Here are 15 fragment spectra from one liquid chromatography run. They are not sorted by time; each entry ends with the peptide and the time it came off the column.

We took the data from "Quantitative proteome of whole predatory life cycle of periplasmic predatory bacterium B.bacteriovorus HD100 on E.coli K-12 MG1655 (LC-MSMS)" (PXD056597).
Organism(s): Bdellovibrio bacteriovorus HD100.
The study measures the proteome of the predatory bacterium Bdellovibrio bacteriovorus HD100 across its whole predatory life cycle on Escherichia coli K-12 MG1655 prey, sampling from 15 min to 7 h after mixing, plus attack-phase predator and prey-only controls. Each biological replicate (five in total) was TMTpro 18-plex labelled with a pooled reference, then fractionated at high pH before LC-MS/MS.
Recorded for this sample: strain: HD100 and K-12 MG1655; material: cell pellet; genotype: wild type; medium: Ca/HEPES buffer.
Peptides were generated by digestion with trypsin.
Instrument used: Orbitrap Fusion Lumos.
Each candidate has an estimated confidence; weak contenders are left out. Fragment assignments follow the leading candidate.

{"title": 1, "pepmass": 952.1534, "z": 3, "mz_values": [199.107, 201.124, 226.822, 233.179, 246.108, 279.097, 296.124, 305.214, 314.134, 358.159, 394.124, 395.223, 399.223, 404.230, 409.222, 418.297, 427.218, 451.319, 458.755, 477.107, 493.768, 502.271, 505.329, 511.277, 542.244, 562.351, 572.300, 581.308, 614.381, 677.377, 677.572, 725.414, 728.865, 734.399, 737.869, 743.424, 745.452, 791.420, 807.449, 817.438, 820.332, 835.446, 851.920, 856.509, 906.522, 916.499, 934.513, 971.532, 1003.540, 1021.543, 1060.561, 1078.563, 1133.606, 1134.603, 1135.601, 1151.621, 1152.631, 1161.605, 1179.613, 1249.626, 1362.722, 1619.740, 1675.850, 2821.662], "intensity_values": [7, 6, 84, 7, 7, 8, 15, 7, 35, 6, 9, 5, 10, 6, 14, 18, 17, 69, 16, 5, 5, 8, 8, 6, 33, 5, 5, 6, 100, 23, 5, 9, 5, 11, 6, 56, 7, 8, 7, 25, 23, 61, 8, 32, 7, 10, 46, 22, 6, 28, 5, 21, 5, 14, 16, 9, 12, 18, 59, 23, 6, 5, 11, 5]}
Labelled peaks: 199.107 TP internal | 201.124 TV internal | 246.108 SGT internal | 279.097 DY internal | 296.124 PTD-H2O internal | 305.214 whole tag | 314.134 PTD internal | 358.159 DLE internal | 394.124 DYD internal | 418.297 b1 | 427.218 PTDI internal | 451.319 y1 | 505.329 b2 | 542.244 PTDID internal | 562.351 b3 | 614.381 y2 | 677.377 b4 | 725.414 y3-H2O | 734.399 b5 | 743.424 y3 | 807.449 a6 | 817.438 b6-H2O | 835.446 b6 | 856.509 y4 | 906.522 a7 | 916.499 b7-H2O | 934.513 b7 | 971.532 y5 | 1003.540 b8-H2O | 1021.543 b8 | 1060.561 b9-H2O | 1078.563 b9 | 1134.603 y6 | 1135.601 y6 M+1 | 1151.621 a10 | 1152.631 a10 M+1 | 1161.605 b10-H2O | 1179.613 b10 | 1249.626 y7
Assignment: (tmtpro)-LSGDGTVSGTPTDIDYDLEYK(tmtpro) (prob. 0.99)
tR = 75.8 min

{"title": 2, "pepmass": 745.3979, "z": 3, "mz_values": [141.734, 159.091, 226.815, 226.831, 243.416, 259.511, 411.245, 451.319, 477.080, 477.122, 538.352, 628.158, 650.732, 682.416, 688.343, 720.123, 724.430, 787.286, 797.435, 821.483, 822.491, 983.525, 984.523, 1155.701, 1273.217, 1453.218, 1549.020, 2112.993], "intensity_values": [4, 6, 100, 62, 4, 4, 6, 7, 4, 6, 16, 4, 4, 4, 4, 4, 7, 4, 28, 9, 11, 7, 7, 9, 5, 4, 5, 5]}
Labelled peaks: 159.091 immonium W | 411.245 y4^2 | 451.319 y1 | 538.352 y2 | 724.430 y3 | 797.435 b4 | 821.483 y4
Assignment: (tmtpro)-TYLDWMADLPWSK(tmtpro) (prob. 0.99)
tR = 93.5 min

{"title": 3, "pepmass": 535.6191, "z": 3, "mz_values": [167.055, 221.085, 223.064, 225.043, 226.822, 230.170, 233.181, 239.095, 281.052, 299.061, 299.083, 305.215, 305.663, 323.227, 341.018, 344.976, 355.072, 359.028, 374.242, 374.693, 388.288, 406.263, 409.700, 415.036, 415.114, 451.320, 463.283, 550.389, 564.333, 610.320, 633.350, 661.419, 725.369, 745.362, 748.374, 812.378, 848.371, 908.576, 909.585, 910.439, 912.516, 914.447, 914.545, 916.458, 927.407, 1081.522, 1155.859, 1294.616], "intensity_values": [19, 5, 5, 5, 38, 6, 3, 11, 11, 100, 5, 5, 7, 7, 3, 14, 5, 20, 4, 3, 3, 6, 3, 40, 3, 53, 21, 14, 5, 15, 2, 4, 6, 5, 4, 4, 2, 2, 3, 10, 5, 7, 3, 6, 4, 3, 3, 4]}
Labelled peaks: 305.215 whole tag | 406.263 b1 | 451.320 y1 | 463.283 b2 | 550.389 y2 | 610.320 b3 | 633.350 b4-CH4SO | 661.419 y3-NH3 | 812.378 b5 | 927.407 b6
Assignment: (tmtpro)-TGM(ox)SDDQVK(tmtpro) (prob. 0.99)
tR = 36.2 min

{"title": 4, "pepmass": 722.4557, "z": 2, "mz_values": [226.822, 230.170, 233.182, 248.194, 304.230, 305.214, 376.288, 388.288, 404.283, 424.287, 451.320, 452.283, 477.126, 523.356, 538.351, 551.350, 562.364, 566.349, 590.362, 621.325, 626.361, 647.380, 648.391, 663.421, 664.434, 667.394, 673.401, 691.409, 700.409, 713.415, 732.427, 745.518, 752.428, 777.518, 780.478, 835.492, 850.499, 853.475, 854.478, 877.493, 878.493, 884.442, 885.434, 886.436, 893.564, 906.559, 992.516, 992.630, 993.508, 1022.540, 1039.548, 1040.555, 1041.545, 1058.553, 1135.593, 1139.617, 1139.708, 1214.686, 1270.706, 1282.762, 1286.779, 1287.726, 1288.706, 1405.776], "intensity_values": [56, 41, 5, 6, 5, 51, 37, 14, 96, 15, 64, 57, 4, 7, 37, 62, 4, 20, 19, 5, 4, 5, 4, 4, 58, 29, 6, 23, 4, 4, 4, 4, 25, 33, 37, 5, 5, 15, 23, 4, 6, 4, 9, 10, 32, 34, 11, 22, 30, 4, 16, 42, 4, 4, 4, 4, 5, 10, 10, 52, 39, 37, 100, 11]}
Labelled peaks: 305.214 whole tag | 424.287 a1 | 451.320 y1 | 452.283 b1 | 523.356 a2 | 538.351 y2 | 551.350 b2 | 664.434 b3 | 667.394 y3 | 777.518 b4 | 780.478 y4 | 893.564 y5 | 906.559 b5 | 992.630 y6
Assignment: (tmtpro)-FVIIESK(tmtpro) (prob. 0.99)
tR = 76.4 min

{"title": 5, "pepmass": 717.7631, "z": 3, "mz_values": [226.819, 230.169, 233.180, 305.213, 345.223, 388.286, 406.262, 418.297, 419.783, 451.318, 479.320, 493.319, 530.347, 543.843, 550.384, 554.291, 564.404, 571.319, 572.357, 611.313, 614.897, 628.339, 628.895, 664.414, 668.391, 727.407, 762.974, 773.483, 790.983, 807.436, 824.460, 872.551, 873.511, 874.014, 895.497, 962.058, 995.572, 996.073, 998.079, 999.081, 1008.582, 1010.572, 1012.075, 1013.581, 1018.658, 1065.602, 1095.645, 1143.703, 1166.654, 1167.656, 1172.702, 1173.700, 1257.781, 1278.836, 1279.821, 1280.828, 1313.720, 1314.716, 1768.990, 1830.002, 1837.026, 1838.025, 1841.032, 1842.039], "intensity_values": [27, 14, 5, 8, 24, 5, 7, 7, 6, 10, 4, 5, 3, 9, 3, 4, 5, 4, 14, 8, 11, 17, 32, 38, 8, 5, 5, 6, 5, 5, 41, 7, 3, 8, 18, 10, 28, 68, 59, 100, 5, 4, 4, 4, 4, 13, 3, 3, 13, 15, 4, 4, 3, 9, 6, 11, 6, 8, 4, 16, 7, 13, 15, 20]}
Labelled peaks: 305.213 whole tag | 345.223 y3 | 406.262 b1 | 419.783 b2^2 | 493.319 b3^2 | 543.843 b4^2 | 554.291 y5-NH3 | 571.319 y5 | 572.357 b5^2 | 611.313 y6-NH3 | 628.339 y6 | 628.895 b6^2 | 664.414 b7^2 | 727.407 y7 | 790.983 b10^2 | 807.436 y8-NH3 | 824.460 y8 | 873.511 y14^2 | 895.497 y9 | 1008.582 y10 | 1065.602 y11 | 1143.703 b5 | 1166.654 y12 | 1167.656 y12 M+1 | 1313.720 y13 | 1314.716 y13 M+1
Assignment: (tmtpro)-TK(tmtpro)FTGLAPVGPEGLR (prob. 0.99)
tR = 70.1 min

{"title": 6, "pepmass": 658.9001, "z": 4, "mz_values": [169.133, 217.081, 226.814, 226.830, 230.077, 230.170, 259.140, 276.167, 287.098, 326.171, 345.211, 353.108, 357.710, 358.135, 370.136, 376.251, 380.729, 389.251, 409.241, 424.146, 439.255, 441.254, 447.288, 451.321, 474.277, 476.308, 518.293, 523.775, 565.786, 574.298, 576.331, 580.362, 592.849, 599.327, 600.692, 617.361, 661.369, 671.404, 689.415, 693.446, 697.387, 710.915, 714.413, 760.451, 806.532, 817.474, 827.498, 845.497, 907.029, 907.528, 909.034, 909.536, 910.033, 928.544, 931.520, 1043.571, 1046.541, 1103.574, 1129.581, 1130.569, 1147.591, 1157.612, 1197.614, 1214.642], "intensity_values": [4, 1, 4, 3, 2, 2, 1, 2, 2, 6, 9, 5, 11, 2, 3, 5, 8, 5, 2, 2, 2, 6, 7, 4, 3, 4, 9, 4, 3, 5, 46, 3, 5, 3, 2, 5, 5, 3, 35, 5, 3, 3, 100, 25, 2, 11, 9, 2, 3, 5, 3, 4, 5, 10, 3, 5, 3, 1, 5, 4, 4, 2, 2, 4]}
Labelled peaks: 376.251 b1 | 441.254 b6^3 | 451.321 y1 | 474.277 b7^3 | 580.362 y2 | 592.849 b5^2 | 693.446 y3 | 710.915 b7^2 | 760.451 b8^2 | 806.532 y4 | 845.497 b10^2
Assignment: (tmtpro)-AK(tmtpro)DFNHVVIGHILEK(tmtpro) (prob. 0.99)
Likely also present: (tmtpro)-AAELAGNDTIPVEITR, charge 3, m/z 658.70; its peaks: 276.167 y2 | 389.251 y3 | 447.288 b2 | 518.293 y4 | 576.331 b3 | 617.361 y5 | 689.415 b4 | 714.413 y6 | 817.474 b6 | 827.498 y7 | 928.544 y8 | 931.520 b7 | 1043.571 y9 | 1046.541 b8 | 1147.591 b9 | 1157.612 y10 | 1214.642 y11
tR = 69.3 min

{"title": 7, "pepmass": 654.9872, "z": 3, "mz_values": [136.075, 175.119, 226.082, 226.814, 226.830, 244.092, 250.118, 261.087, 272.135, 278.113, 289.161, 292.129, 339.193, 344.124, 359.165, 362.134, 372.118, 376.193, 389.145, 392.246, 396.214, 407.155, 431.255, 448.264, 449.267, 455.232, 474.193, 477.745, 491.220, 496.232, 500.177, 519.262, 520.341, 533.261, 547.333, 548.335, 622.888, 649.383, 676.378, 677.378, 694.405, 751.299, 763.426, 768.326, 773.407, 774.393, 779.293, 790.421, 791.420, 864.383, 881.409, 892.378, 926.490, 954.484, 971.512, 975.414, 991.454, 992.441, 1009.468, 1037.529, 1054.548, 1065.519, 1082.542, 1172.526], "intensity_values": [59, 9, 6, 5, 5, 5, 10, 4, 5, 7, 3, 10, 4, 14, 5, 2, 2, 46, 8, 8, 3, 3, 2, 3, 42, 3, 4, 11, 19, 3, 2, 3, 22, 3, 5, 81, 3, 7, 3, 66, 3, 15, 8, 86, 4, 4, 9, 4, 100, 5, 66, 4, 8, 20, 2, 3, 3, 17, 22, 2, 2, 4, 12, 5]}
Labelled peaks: 136.075 immonium Y | 175.119 y1 | 226.082 EN-H2O internal | 244.092 EN internal | 250.118 NY-CO internal | 272.135 y2-NH3 | 278.113 NY internal | 289.161 y2 | 292.129 YQ internal | 359.165 y3-NH3 | 376.193 y3 | 389.145 ENY-H2O internal | 392.246 b1 | 407.155 ENY internal | 431.255 b2-H2O | 449.267 b2 | 474.193 y4-NH3 | 491.220 y4 | 496.232 y8-H2O^2 | 520.341 a3 | 548.335 b3 | 649.383 a4 | 677.378 b4 | 751.299 y6-NH3 | 763.426 a5 | 768.326 y6 | 773.407 b5-H2O | 774.393 b5-NH3 | 791.420 b5 | 864.383 y7-NH3 | 881.409 y7 | 926.490 a6 | 954.484 b6 | 991.454 y8-H2O | 992.441 y8-NH3 | 1009.468 y8 | 1054.548 a7 | 1065.519 b7-NH3 | 1082.542 b7 | 1172.526 y9
Assignment: (tmtpro)-SGVENYQINYDSNR (prob. 0.99)
tR = 49.5 min

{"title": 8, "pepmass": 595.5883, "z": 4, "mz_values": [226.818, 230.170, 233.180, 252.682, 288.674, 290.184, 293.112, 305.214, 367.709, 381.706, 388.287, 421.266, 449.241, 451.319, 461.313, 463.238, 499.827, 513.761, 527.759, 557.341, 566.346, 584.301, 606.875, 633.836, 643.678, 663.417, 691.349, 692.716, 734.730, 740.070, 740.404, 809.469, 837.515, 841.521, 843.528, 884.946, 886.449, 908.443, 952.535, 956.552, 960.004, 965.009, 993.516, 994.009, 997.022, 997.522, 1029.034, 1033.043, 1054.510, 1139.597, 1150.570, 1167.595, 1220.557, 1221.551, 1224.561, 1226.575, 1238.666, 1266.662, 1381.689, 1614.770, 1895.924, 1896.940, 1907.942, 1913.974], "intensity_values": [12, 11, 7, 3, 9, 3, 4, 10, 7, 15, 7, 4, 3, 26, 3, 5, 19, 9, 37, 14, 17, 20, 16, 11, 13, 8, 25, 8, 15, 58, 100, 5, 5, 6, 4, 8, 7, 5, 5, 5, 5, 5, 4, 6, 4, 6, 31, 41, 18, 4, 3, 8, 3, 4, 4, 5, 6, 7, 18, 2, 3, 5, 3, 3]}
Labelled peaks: 288.674 b2^2 | 293.112 EY internal | 305.214 whole tag | 381.706 b4^2 | 451.319 y1 | 461.313 b1 | 463.238 b5^2 | 499.827 y3^2 | 527.759 b6^2 | 557.341 y4^2 | 566.346 y2 | 584.301 b7^2 | 606.875 y5^2 | 633.836 b8^2 | 643.678 b11^3 | 663.417 y6^2 | 691.349 b9^2 | 809.469 y8^2 | 908.443 b5-NH3 | 965.009 b11^2 | 1054.510 b6 | 1139.597 a7 | 1150.570 b7-NH3 | 1167.595 b7 | 1238.666 a8 | 1266.662 b8 | 1381.689 b9
Assignment: (tmtpro)-RDGEYEIVDK(tmtpro)DK(tmtpro) (prob. 0.99)
tR = 50.7 min

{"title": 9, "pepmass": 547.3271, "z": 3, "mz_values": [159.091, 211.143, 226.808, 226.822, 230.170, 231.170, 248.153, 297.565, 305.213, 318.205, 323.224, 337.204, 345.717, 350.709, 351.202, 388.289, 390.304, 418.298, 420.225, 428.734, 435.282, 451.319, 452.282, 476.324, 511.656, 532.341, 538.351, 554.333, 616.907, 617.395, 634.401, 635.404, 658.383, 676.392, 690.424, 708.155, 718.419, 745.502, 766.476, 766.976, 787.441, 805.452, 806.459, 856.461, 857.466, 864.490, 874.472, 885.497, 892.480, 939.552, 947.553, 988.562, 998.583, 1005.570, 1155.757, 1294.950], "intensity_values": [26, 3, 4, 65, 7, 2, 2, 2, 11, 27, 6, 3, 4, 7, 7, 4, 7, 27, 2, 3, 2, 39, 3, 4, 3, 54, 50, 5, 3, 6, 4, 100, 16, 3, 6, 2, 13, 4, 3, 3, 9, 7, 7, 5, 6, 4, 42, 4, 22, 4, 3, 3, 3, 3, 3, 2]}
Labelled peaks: 159.091 immonium W | 211.143 IP internal | 305.213 whole tag | 318.205 y3^2 | 390.304 a1 | 418.298 b1 | 451.319 y1 | 532.341 b2 | 538.351 y2 | 617.395 y3-H2O | 635.404 y3 | 690.424 a3 | 718.419 b3 | 787.441 b4-H2O | 805.452 b4 | 806.459 b4 M+1 | 864.490 a5 | 874.472 b5-H2O | 892.480 b5 | 1005.570 b6
Assignment: (tmtpro)-INWSSIPSK(tmtpro) (prob. 0.99)
tR = 72.4 min

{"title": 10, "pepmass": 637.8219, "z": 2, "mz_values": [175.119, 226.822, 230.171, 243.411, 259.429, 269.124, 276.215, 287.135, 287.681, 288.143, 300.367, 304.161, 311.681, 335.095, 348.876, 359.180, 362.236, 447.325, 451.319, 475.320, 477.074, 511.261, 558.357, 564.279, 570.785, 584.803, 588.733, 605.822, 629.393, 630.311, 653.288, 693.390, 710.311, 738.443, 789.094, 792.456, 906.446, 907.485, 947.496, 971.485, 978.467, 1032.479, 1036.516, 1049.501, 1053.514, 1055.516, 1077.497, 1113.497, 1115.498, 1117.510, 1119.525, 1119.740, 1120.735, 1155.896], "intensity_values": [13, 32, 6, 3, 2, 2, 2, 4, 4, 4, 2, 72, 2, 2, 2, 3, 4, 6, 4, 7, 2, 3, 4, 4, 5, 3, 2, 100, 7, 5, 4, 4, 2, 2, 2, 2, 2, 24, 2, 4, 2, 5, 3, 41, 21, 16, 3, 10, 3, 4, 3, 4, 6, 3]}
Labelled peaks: 175.119 y1 | 287.135 y2-NH3 | 304.161 y2 | 362.236 b1 | 447.325 a2 | 475.320 b2 | 558.357 b3-CH4SO | 605.822 precursor-CH4SO^2 | 629.393 b4-CH4SO | 653.288 y5 | 693.390 b4 | 792.456 b5-CH4SO | 907.485 b6-CH4SO | 971.485 b6
Assignment: (tmtpro)-GLM(ox)AYDER (prob. 0.99)
tR = 43.3 min

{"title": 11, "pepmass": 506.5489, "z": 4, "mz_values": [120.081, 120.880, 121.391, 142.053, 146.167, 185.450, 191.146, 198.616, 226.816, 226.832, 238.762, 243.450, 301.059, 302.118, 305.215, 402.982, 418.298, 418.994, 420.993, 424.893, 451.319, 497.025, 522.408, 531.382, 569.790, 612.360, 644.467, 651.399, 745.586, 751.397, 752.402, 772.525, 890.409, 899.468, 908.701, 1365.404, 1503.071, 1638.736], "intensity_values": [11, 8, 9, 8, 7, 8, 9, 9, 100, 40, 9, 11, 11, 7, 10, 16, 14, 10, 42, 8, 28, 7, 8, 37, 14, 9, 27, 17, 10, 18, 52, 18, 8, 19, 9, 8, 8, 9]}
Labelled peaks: 302.118 PGM(ox) internal | 305.215 whole tag | 418.298 b1 | 451.319 y1 | 531.382 b2 | 569.790 y8^2 | 644.467 b3 | 651.399 y3 | 772.525 b4
Assignment: (tmtpro)-ILIQLPGM(ox)ADAEK(tmtpro) (prob. 0.99)
tR = 82.1 min

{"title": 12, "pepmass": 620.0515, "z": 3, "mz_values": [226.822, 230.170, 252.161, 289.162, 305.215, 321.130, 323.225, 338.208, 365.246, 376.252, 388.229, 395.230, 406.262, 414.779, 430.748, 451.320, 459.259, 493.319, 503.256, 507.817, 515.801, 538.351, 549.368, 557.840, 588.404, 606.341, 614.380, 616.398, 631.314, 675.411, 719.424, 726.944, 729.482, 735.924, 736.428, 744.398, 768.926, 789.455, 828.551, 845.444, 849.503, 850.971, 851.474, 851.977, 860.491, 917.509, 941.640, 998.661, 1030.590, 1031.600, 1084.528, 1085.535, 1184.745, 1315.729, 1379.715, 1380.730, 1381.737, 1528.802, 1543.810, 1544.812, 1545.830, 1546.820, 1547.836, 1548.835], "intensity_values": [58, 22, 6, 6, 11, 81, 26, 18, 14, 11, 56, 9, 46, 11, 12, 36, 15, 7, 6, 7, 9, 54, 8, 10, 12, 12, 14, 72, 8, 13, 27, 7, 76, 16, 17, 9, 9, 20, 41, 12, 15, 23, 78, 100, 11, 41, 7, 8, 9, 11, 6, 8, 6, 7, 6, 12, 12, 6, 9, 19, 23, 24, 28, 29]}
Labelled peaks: 305.215 whole tag | 338.208 y3^2 | 395.230 y5^2 | 406.262 b1 | 430.748 y6^2 | 451.320 y1 | 459.259 y7^2 | 515.801 y8^2 | 538.351 y2 | 588.404 a3 | 614.380 precursor-NH3^3 | 616.398 b3 | 675.411 y3 | 726.944 y12^2 | 729.482 b4 | 789.455 y5 | 828.551 b5 | 860.491 y6 | 917.509 y7 | 941.640 b6 | 998.661 b7 | 1030.590 y8
Assignment: (tmtpro)-TPIIVIGAGGHSK(tmtpro) (prob. 0.99)
tR = 64.2 min

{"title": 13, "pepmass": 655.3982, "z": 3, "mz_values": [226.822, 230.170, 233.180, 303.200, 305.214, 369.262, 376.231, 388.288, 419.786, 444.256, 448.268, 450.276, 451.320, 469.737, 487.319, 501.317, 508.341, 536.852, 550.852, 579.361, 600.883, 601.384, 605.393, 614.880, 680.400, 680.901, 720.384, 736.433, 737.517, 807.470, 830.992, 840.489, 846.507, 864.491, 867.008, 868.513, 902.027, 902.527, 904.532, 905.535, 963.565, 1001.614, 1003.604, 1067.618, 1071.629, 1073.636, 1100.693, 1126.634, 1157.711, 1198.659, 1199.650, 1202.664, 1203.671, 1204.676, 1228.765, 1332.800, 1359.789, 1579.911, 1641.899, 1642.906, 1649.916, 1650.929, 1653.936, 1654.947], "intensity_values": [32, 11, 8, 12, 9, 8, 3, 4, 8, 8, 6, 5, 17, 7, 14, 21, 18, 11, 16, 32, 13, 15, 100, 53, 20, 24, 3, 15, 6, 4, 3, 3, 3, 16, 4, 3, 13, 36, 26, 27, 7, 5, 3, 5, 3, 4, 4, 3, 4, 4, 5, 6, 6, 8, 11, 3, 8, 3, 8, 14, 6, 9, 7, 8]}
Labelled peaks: 303.200 y3^2 | 305.214 whole tag | 369.262 b1^2 | 419.786 b2^2 | 451.320 y1 | 501.317 b3^2 | 508.341 y2 | 550.852 b4^2 | 579.361 b5^2 | 605.393 y3 | 614.880 b6^2 | 680.400 b7^2 | 680.901 b7^2 M+1 | 736.433 y4 | 737.517 b1 | 807.470 y5 | 864.491 y6 | 963.565 y7 | 1100.693 b4 | 1157.711 b5 | 1359.789 b7
Assignment: (tmtpro)-K(tmtpro)TYVGAMPGK(tmtpro) (prob. 0.99)
tR = 55.0 min

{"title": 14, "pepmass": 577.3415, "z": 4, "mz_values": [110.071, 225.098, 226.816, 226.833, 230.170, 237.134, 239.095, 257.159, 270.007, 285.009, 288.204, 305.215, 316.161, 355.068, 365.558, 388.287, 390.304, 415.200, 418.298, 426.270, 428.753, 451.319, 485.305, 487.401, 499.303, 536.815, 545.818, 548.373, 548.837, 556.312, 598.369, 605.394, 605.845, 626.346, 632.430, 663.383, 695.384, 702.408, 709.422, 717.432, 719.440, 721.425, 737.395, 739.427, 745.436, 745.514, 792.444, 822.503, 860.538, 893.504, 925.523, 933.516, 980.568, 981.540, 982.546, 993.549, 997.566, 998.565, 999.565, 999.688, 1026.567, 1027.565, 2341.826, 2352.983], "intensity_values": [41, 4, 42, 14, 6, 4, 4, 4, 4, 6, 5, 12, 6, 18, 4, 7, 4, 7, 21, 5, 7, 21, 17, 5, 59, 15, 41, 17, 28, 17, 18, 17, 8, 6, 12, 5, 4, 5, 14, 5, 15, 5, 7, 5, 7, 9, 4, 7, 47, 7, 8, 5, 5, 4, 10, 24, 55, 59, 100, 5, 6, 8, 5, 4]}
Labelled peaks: 110.071 immonium H | 305.215 whole tag | 390.304 a1 | 418.298 b1 | 428.753 y5^2 | 451.319 y1 | 499.303 b6^2 | 548.373 y2 | 548.837 b7^2 | 556.312 y8^2 | 598.369 b8^2 | 605.394 y3 | 605.845 y9^2 | 632.430 b3 | 702.408 y4-NH3 | 719.440 y4 | 745.514 b4 | 860.538 b5 | 925.523 y6-H2O
Assignment: (tmtpro)-LLTLDHVVPASHNGPK(tmtpro) (prob. 0.99)
tR = 67.0 min

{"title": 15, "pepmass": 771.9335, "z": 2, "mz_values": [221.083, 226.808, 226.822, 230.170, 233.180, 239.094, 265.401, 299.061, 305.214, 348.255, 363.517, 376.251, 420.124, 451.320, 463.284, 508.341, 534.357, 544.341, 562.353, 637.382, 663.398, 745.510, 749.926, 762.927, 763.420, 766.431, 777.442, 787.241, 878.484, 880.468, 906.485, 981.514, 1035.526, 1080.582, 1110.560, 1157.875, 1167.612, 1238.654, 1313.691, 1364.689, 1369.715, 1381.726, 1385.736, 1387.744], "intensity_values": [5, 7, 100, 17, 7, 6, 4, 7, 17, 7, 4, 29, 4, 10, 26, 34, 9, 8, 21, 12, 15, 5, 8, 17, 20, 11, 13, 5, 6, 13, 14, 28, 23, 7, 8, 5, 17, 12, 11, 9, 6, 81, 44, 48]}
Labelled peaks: 305.214 whole tag | 348.255 a1 | 376.251 b1 | 451.320 y1 | 463.284 b2 | 508.341 y2 | 534.357 a3 | 544.341 b3-H2O | 562.353 b3 | 637.382 y3 | 663.398 b4 | 762.927 precursor-H2O^2 | 763.420 precursor-NH3^2 | 766.431 y4 | 777.442 b5 | 878.484 a6 | 880.468 y5 | 906.485 b6 | 981.514 y6 | 1035.526 b7 | 1080.582 y7 | 1167.612 y8
Assignment: (tmtpro)-ASVTNEEGK(tmtpro) (prob. 0.99)
tR = 38.8 min